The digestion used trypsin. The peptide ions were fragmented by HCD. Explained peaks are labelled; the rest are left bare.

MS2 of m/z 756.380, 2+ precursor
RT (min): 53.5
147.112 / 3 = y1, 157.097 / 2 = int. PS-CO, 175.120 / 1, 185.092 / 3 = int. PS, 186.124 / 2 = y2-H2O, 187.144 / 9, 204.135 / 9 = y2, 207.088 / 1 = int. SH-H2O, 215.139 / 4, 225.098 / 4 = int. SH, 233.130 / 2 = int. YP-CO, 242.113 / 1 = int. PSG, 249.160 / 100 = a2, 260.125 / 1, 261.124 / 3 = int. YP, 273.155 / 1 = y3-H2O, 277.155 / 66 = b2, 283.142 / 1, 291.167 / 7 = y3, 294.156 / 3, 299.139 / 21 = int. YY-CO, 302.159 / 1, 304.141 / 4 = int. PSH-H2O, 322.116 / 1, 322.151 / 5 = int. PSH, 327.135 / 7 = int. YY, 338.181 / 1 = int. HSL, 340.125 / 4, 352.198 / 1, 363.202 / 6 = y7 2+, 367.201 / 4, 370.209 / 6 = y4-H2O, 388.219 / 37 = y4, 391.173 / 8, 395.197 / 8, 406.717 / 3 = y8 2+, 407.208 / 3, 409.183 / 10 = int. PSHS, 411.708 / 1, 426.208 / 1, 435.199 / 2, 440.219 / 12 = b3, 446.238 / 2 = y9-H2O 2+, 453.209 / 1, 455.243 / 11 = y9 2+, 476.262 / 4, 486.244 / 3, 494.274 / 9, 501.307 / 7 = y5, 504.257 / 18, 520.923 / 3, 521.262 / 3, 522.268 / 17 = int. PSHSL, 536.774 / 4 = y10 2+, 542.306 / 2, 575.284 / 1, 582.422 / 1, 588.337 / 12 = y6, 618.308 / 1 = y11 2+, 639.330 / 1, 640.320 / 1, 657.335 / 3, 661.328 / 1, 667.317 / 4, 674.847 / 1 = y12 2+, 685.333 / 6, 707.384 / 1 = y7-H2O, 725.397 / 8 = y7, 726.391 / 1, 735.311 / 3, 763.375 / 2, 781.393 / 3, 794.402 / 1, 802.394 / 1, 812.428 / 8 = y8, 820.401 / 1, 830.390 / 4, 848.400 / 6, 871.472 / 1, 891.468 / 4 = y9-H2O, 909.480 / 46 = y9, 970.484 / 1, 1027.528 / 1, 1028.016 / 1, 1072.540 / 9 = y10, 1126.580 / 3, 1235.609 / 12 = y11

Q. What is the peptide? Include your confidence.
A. YIYYPSHSLPSGK (firm, 99%)

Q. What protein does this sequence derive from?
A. Amine oxidase (LOC100147151, F7CWC8), residues 381 to 393.

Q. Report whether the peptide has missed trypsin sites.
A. None were missed.

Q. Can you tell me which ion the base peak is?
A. The m/z 249.160 peak is a2, meaning the first 2 residues (YI), charge 1+, minus CO.

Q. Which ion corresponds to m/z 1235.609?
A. Peak m/z 1235.609 -> y11: the last 11 residues (YYPSHSLPSGK), charge 1+.